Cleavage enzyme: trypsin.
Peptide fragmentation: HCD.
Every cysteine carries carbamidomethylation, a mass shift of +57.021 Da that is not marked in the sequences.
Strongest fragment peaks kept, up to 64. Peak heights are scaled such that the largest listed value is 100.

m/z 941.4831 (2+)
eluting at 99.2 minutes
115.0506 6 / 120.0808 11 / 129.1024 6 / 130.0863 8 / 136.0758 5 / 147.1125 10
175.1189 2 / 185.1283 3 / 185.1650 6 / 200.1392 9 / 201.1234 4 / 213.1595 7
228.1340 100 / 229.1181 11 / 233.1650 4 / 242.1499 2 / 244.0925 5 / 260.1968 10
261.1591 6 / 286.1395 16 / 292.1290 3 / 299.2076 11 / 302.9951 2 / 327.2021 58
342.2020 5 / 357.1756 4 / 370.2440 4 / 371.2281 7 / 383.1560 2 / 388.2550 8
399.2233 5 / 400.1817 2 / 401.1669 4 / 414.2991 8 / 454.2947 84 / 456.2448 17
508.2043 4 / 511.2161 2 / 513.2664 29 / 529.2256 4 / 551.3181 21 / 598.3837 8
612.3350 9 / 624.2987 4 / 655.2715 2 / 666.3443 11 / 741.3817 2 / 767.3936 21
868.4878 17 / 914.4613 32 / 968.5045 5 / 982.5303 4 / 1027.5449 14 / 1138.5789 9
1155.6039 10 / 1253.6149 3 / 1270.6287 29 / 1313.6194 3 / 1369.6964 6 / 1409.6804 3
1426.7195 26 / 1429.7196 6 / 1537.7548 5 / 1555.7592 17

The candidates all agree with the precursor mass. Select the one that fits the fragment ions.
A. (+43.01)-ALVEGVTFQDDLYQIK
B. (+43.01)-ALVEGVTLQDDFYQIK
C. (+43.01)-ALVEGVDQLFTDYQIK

(+43.01)-ALVEGVDQLFTDYQIK, labeled C.

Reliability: 99%
Ions assigned:
ion	m/z
b1	115.0506
immonium F	120.0808
y1-H2O	129.1024
y1-NH3	130.0863
immonium Y	136.0758
y1	147.1125
internal LV-CO	185.1650
a2	200.1392
internal VE-CO	201.1234
internal LV	213.1595
b2	228.1340
internal VE	229.1181
internal LF-CO	233.1650
internal QL	242.1499
internal DQ	244.0925
y2	260.1968
internal LF	261.1591
internal VEG	286.1395
internal YQ	292.1290
a3	299.2076
b3	327.2021
internal LVE	342.2020
internal DQL	357.1756
y3-H2O	370.2440
y3-NH3	371.2281
y3	388.2550
internal LVEG	399.2233
internal GVDQ	400.1817
internal EGVD	401.1669
b4	456.2448
internal TDYQ	508.2043
b5	513.2664
y4	551.3181
b6	612.3350
y5	666.3443
y6	767.3936
y7	914.4613
b9	968.5045
y8	1027.5449
y9-NH3	1138.5789
y9	1155.6039
y10-NH3	1253.6149
y10	1270.6287
y11	1369.6964
y12	1426.7195
y13-H2O	1537.7548
y13	1555.7592